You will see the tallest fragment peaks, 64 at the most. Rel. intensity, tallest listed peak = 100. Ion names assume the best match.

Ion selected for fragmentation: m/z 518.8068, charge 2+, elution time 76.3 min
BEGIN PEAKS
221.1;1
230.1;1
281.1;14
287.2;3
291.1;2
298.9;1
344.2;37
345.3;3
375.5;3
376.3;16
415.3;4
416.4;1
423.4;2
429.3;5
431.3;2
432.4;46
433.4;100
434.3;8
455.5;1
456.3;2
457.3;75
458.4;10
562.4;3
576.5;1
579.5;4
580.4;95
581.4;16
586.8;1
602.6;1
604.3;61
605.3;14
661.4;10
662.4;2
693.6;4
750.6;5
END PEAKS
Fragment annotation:
y1 376.3
y2 433.4
y3 580.4
y4 693.6
y5 750.6
y6^2 432.4
b2 287.2
b3 344.2
b4 457.3
b5 604.3
b6 661.4
y2-H2O 415.3
y3-H2O 562.4
a4 429.3
y2+i 434.3
b4+i 458.4
y3+i 581.4
b5+i 605.3
b6+i 662.4
Call: (ac)-MLGLFGK(tmt)
Probability correct: 0.99
Mods: acetylation on the N-terminus and a TMT 6/10/11-plex tag on K7
Share of listed intensity explained: 93%
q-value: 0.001
Organism: Pelagomonas calceolata
Residues the ladder does not order: none

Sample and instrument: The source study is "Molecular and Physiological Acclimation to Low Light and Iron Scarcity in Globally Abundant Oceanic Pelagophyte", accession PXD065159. The sample originates from Pelagomonas calceolata. Sample details: strain: CCMP1756; material: cells; medium: Aquil synthetic seawater; mixed conditions: iron replete, deplete and resupply at high and low light, day and night, plus pooled reference; fraction: 10. The proteins were cleaved with trypsin. Fragment spectra were generated by CID and measured on LTQ Orbitrap Velos. Fragment tolerance: 0.5 m/z.